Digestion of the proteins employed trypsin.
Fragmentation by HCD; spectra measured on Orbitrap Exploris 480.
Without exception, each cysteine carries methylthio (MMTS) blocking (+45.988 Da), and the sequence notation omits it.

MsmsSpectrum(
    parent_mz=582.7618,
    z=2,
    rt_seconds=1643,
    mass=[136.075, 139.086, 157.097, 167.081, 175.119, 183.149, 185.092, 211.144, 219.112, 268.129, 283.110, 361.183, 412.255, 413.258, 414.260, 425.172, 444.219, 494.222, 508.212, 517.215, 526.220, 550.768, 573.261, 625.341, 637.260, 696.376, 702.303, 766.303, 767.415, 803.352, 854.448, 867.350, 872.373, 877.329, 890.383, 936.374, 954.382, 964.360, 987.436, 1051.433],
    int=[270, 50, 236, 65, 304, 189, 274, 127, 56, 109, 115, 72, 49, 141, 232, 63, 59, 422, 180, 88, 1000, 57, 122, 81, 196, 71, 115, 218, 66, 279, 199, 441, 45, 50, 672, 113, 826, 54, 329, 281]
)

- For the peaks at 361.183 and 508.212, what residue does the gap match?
  That is a gap of 147.029, so it matches methionine (M) with oxidation (residue mass 147.035).

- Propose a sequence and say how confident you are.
  IPSTEEM(ox)ADR
Reliability: firm

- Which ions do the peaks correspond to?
  157.097 (internal PS-CO); 167.081 (internal PS-H2O); 175.119 (y1); 183.149 (a2); 185.092 (internal PS); 211.144 (b2); 361.183 (y3); 425.172 (y7-H2O^2); 444.219 (y4-CH4SO); 494.222 (y9-CH4SO^2); 508.212 (y4); 517.215 (y9-H2O^2); 526.220 (y9^2); 550.768 (precursor-CH4SO^2); 573.261 (y5-CH4SO); 637.260 (y5); 702.303 (y6-CH4SO); 766.303 (y6); 803.352 (y7-CH4SO); 867.350 (y7); 890.383 (y8-CH4SO); 936.374 (y8-H2O); 954.382 (y8); 987.436 (y9-CH4SO); 1051.433 (y9)
Further peaks fit a co-eluting peptide: M(ox)YSAAHEAIR, charge 2, m/z 582.78; its peaks: 625.341 (y5); 696.376 (y6); 767.415 (y7); 854.448 (y8)